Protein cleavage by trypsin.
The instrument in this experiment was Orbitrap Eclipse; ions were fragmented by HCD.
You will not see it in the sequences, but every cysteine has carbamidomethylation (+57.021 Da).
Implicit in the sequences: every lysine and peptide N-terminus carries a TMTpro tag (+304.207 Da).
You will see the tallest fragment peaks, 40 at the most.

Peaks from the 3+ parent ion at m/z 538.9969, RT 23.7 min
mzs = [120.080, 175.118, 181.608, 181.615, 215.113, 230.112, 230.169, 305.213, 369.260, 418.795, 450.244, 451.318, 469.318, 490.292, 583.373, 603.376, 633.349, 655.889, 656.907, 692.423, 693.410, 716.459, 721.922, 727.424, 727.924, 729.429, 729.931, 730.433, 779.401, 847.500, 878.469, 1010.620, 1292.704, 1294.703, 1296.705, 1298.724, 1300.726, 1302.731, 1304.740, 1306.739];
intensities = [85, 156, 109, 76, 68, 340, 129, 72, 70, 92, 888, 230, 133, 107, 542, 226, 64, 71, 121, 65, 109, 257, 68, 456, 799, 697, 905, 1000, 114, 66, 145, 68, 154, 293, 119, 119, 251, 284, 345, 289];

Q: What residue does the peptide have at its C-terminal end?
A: Arginine [R].

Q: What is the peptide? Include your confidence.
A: KVTIDFAGR
Assignment confidence: confident, 99%
Alternative assignments: none in contention

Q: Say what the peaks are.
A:
175.118: y(1)
450.244: y(4)
779.401: y(7)
878.469: y(8)
369.260: b(1)++
418.795: b(2)++
469.318: b(3)++
583.373: b(5)++
656.907: b(6)++
692.423: b(7)++
215.113: y(2)-NH3
120.080: imm F
305.213: cleaved tag